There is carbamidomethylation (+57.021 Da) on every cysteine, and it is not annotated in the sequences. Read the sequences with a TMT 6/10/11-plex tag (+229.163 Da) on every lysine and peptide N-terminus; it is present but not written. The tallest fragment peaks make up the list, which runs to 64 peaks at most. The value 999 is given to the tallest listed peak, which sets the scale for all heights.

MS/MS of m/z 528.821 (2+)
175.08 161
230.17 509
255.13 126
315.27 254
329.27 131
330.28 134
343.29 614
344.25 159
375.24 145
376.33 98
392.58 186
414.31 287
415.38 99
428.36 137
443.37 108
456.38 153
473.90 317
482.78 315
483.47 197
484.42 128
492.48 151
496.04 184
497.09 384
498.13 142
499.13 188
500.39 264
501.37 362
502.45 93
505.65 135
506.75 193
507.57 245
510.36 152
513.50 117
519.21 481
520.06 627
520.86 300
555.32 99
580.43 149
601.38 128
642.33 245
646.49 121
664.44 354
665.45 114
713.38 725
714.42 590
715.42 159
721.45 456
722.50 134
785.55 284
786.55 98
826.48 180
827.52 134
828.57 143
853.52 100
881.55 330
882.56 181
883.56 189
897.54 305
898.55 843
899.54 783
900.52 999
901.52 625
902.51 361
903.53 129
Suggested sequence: LITNNPR (99%)
Modifications: only the fixed ones; Formula: C43[13C]4H82N13[15N]O13; Explained intensity: 21%; Bond coverage: 5 of 6; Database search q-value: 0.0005; Measured neutral mass: 1055.627 Da
Fragment matches: 175.08 is y1, 255.13 is y2-NH3, 315.27 is a1, 343.29 is b1, 428.36 is a2, 456.38 is b2, 500.39 is y4, 520.06 is precursor-H2O(2+), 601.38 is y5, 714.42 is y6, 715.42 is y6 M+1, 785.55 is b5, 786.55 is b5 M+1

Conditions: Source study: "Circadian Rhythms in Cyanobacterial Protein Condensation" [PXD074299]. Species of origin: Synechococcus elongatus PCC 7942 = FACHB-805. Conditions of this sample: strain: PCC 7942; time: dusk; extract: insoluble pellet fraction. For digestion, trypsin was used. For these measurements the instrument was Orbitrap Fusion Lumos and fragmentation was done by CID. Low-resolution MS/MS; allow 0.5 m/z on fragment masses.